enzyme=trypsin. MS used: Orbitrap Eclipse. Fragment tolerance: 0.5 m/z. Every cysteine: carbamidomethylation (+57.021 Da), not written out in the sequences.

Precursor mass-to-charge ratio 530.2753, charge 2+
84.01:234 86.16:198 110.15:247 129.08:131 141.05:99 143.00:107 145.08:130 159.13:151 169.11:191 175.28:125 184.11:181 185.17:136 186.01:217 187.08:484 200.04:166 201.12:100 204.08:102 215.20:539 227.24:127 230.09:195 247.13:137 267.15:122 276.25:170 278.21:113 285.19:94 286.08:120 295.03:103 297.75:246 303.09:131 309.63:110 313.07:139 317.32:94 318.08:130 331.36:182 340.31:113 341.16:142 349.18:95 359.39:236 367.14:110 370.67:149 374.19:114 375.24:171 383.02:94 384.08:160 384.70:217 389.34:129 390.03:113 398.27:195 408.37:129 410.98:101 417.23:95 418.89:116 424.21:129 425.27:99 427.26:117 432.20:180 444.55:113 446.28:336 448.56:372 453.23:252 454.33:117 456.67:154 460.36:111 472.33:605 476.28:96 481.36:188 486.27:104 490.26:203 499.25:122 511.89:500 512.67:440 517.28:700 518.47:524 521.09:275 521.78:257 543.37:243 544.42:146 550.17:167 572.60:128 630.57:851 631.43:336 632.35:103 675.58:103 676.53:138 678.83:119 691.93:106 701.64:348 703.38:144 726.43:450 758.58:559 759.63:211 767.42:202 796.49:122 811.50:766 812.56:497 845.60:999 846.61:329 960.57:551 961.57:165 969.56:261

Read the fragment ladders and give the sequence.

Precursor m/z 530.2753 at 2+ works out to 1058.536 Da neutral mass.

y fragments, read from the C-terminus, starting with one water and one proton (19.018):
y1 175.28: +156.26 = R
y(n) 472.33: +297.05 = perhaps C(+57.02) + H (order unknown)
y(n) 543.37: +71.04 = A
y(n) 630.57: +87.20 = S
y(n) 701.64: +71.07 = A
y(n) 758.58: +56.94 = G
y(n) 845.60: +87.02 = S
y(n) 960.57: +114.97 = D
Subtract the last y ion from the whole peptide (MH+): 98.97 = V

b ions, from the N-terminus, starting at a proton (1.007):
b2 215.20: +214.19 = perhaps D + V, or L/I + T (order unknown)
b(n) 517.28: +302.08 = an unresolved gap

Reading, N- to C-terminus: VDSGASA<297.05>R (unresolved stretches are given as masses).

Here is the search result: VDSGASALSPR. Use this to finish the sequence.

Gap 297.05 -> LSP (297.169)
The whole peptide comes to 1058.536 Da, against 1058.536 measured.

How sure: 99%
Peak identities:
175.28	y1
472.33	y4
543.37	y5
630.57	y6
701.64	y7
758.58	y8
845.60	y9
960.57	y10
215.20	b2
517.28	b6
499.25	b6-H2O
187.08	a2
331.36	a4
359.39	y3 or b4
86.16	imm L/I
631.43	y6 M+1
759.63	y8 M+1
846.61	y9 M+1
961.57	y10 M+1